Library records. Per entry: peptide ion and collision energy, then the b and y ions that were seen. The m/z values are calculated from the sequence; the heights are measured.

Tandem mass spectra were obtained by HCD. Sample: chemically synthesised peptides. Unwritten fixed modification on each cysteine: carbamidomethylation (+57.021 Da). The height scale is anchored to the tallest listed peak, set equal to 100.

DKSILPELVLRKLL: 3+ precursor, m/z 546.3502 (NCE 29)
132.102 7 y1
244.129 32 b2
245.186 7 y2
279.168 1 b5 2+
321.737 2 y5 2+
327.695 3 b6 2+
331.161 11 b3
371.271 6 y6 2+
373.281 3 y3
392.216 2 b7 2+
427.813 16 y7 2+
444.245 6 b4
448.758 3 b8 2+
540.861 98 y9 2+
557.329 15 b5
597.403 42 y10 2+
642.466 18 y5
653.945 20 y11 2+
696.932 6 b12 2+
697.461 100 y12 2+
741.535 13 y6
753.474 4 b13 2+
783.425 12 b7
854.619 7 y7
896.509 5 b8
983.661 3 y8
1080.714 14 y9

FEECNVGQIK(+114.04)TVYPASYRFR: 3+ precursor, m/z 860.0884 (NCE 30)
175.119 1 y1
277.118 18 b2
406.161 7 b3
448.741 13 y7 2+
530.272 9 y8 2+
566.192 2 b4
579.806 4 y9 2+
630.330 9 y10 2+
680.234 2 b5
751.399 12 y11 2+
779.303 4 b6
799.421 1 y6
807.941 12 y12 2+
871.970 11 y13 2+
896.474 3 y7
900.481 100 y14 2+
950.015 24 y15 2+
1007.037 31 y16 2+
1059.537 2 y8
1087.052 36 y17 2+
1151.573 39 y18 2+
1216.095 7 y19 2+
1259.653 1 y10

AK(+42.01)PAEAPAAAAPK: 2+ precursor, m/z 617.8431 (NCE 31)
242.150 44 b2
244.166 7 y2
313.187 1 y7 2+
315.203 3 y3
386.240 2 y4
457.277 1 y5
497.272 44 y11 2+
625.367 24 y7
696.404 11 y8
825.446 16 y9
896.484 11 y10
993.536 100 y11

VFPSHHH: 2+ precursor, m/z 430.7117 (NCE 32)
156.077 100 y1
247.144 10 b2
293.136 31 y2
307.643 52 y5 2+
381.178 9 y6 2+
430.195 17 y3
517.227 30 y4
614.279 74 y5
761.348 4 y6

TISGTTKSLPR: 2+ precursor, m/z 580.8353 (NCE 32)
175.119 3 y1
215.139 19 b2
272.172 7 y2
302.171 4 b3
351.219 2 y6 2+
385.256 3 y3
401.743 2 y7 2+
430.253 8 y8 2+
472.288 15 y4
473.769 59 y9 2+
530.311 10 y10 2+
600.383 10 y5
701.430 14 y6
802.478 7 y7
859.500 17 y8
946.532 100 y9

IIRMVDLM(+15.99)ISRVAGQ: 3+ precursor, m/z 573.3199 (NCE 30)
147.076 31 y1
204.098 29 y2
227.175 4 b2
275.135 7 y3
364.710 10 b6 2+
365.714 6 y7 2+
374.203 2 y4
383.277 3 b3
421.252 8 b7 2+
439.232 7 y8 2+
494.770 11 b8 2+
495.774 4 y9 2+
514.317 3 b4
530.305 12 y5
551.312 1 b9 2+
613.385 6 b5
617.337 89 y6
672.878 17 b11 2+
722.412 12 b12 2+
728.412 76 b6
730.421 100 y7
746.392 10 y13 2+
757.931 37 b13 2+
786.442 34 b14 2+
802.934 6 y14 2+
841.496 52 b7
877.456 13 y8
988.532 23 b8
990.540 6 y9
1105.567 1 y10

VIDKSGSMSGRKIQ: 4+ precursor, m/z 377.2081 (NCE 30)
147.076 30 y1
213.160 3 b2
260.160 5 y2
344.709 8 y6 2+
393.549 19 y11 3+
410.229 9 y7 2+
431.891 22 y12 3+
453.745 17 y8 2+
469.586 18 y13 3+
482.256 25 y9 2+
525.772 100 y10 2+
589.819 38 y11 2+
601.378 9 y5
647.333 52 y12 2+
688.410 27 y6
819.451 10 y7
906.483 6 y8
963.504 9 y9
1050.536 14 y10

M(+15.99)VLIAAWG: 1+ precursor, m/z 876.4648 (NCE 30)
247.111 43 b2
262.119 9 y2
333.156 2 y3
360.195 100 b3
473.279 22 b4
517.277 1 y5
544.316 17 b5
615.353 13 b6
801.433 3 b7

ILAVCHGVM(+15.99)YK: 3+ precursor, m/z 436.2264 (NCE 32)
147.113 33 y1
227.175 36 b2
298.213 3 b3
310.176 34 y2
375.684 37 y6 2+
455.699 100 y7 2+
457.212 23 y3
505.233 42 y8 2+
540.752 100 y9 2+
556.280 12 y4
597.294 44 y10 2+
613.301 77 y5
750.360 69 y6
910.391 52 y7
1009.459 11 y8
1080.496 2 y9

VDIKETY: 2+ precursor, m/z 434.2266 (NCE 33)
182.081 100 y1
215.103 42 b2
283.129 15 y2
328.187 4 b3
412.171 6 y3
540.266 82 y4
585.324 14 b5
653.350 48 y5
686.372 9 b6
768.377 43 y6

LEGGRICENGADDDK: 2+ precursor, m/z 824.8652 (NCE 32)
147.113 44 y1
243.134 17 b2
262.140 100 y2
377.167 43 y3
432.173 15 y8 2+
492.194 30 y4
513.278 15 b5
563.231 6 y5
620.252 26 y6
675.291 4 y12 2+
703.802 72 y13 2+
734.295 16 y7
751.812 4 b14 2+
768.323 25 y14 2+
786.393 15 b7
915.435 29 b8
1023.368 14 y9
1029.478 24 b9
1086.500 13 b10
1136.452 12 y10
1157.537 27 b11
1272.564 50 b12
1387.591 51 b13
1406.596 14 y13
1502.618 26 b14